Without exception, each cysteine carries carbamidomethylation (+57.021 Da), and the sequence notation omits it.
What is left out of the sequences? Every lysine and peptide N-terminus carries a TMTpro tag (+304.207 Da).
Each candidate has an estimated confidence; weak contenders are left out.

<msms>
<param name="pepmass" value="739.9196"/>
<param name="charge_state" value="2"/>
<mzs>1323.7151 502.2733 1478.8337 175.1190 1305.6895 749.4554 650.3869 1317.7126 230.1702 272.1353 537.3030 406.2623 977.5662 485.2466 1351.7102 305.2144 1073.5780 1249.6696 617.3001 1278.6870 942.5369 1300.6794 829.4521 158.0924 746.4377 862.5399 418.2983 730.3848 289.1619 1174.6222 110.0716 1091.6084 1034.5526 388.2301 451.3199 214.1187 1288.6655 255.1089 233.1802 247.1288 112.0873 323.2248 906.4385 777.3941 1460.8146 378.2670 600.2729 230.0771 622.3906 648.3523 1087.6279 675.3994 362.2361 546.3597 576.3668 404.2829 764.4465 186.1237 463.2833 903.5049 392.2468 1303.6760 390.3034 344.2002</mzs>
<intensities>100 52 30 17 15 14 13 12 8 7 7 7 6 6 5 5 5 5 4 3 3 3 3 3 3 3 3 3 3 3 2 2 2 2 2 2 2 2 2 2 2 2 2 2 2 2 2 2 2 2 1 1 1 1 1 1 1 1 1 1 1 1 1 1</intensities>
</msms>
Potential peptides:
1. TMLVIDNVNR: 99%
Modified residues: only the fixed ones
Formula: C57[13C]7H112N16[15N]2O19S
Theoretical neutral mass: 1477.8247 Da
Error: -0.1 ppm
Explained intensity: 51%
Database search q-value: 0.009
Source protein: Titin (TTN, A0A9F5I8Y1)
Residues: 24454-24463
Observed mass: 1477.825 Da
Cleavage: one end was not made by the enzyme
Order not shown by the fragments: none
Explained peaks: imm R-NH3 at 112.0873, y1-NH3 at 158.0924, y1 at 175.1190, int. NV-CO at 186.1237, int. NV at 214.1187, int. DN at 230.0771, y2-NH3 at 272.1353, y2 at 289.1619, intact tag at 305.2144, int. MLV at 344.2002, a1 at 378.2670, y3 at 388.2301, b1 at 406.2623, y4-NH3 at 485.2466, y4 at 502.2733, b2 at 537.3030, y5-NH3 at 600.2729, y5 at 617.3001, a3 at 622.3906, b3 at 650.3869, y6 at 730.3848, b4 at 749.4554, y7 at 829.4521, b5 at 862.5399, y8 at 942.5369, b6 at 977.5662, y9 at 1073.5780, b7 at 1091.6084, parent at 1478.8337

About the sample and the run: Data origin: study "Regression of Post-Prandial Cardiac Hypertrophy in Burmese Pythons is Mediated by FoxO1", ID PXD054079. Sample organism: Python bivittatus. Sample details: material: heart ventricle tissue; mixed: pooled feeding timepoints (TMT multiplex). Peptides were produced with trypsin as the protease. What were the spectra measured on? Q Exactive HF-X. Note that fragments of known charge are reported as if singly charged.